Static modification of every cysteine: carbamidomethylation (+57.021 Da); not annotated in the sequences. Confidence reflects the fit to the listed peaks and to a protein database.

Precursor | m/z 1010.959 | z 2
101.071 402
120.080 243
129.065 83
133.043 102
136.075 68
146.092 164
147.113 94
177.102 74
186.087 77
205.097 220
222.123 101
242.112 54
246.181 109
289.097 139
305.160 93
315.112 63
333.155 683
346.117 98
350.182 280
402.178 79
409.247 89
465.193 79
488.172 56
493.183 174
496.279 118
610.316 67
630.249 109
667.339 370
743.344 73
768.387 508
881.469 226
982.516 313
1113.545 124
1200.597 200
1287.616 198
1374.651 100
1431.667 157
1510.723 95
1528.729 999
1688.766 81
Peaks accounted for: immonium Q 101.071, immonium F 120.080, immonium C(cam) 133.043, immonium Y 136.075, y1 147.113, a2 177.102, int(GQ) 186.087, b2 205.097, int(PGS) 242.112, y2 246.181, int(QC) 289.097, a3 305.160, int(CPG) 315.112, b3 333.155, int(GQC) 346.117, y3 409.247, a4 465.193, b4 493.183, y4 496.279, y5 610.316, y6 667.339, y7 768.387, y8 881.469, y9 982.516, y10 1113.545, y11 1200.597, y12 1287.616, y13 1374.651, y14 1431.667, y15-H2O 1510.723, y15 1528.729, y16 1688.766
Likeliest peptide: FGQCPGSSSMTLTGNSYVK
Assignment confidence: very strong, 99%
Modifications: only the fixed ones
Elemental formula: C85H133N23O30S2
Monoisotopic mass: 2019.9030 Da
Matched intensity: 87%
Bond coverage: 17 of 18
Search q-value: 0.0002
Observed mass: 2019.903 Da
Order not shown by the fragments: F1-G2

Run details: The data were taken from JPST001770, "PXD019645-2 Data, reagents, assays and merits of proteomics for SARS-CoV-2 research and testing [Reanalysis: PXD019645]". Digestion: trypsin. Tandem mass spectra were obtained on Orbitrap Fusion Lumos.